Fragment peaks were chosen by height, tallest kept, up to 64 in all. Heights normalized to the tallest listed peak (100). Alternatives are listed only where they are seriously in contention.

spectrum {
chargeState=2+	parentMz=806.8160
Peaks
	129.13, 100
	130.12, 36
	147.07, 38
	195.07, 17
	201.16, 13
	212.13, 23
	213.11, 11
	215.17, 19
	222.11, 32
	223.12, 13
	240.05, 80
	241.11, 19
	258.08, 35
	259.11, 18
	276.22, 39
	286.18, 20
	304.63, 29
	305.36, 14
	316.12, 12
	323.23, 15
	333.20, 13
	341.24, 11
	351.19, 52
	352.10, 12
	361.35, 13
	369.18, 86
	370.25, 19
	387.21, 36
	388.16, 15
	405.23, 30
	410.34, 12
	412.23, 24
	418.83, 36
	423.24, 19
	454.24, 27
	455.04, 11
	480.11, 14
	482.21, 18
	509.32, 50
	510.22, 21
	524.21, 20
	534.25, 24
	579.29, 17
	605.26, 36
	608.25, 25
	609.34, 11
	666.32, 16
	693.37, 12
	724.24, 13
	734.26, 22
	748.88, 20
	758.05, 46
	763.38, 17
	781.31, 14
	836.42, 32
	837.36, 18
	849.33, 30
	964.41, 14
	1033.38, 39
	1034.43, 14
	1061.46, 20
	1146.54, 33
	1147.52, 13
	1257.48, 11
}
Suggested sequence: [-18.0106]-EKEIS[+79.9663]DDEAEEEK
How sure: almost certain
Protein: Heat shock protein HSP 90-beta (Hsp90ab1, P11499)
Position in protein: 222-234
Neutral mass: 1611.617 Da
Order not shown by the fragments: E1-K2
Assigned peaks: 147.07: y1 +K; 276.22: y2 +E; 405.23: y3 +E; 534.25: y4 +E; 605.26: y5 +A; 734.26: y6 +E; 849.33: y7 +D; 964.41: y8 +D; 240.05: b2 +[-18.0106]-EK; 369.18: b3 +E; 482.21: b4 +I; 129.13: y1-H2O; 387.21: y3-H2O; 1033.38: y9-H3PO4; 1146.54: y10-H3PO4; 222.11: b2-H2O; 351.19: b3-H2O; 666.32: b6-H3PO4; 781.31: b7-H3PO4; 1061.46: b9-H2O; 212.13: a2; 341.24: a3; 454.24: a4; 758.05: prec-H3PO4++; 370.25: b3 iso1; 1034.43: y9-H3PO4 iso1; 1147.52: y10-H3PO4 iso1

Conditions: This one is from Mus musculus. Spectra from Orbitrap Fusion Lumos. Low-resolution MS/MS; allow 0.5 m/z on fragment masses.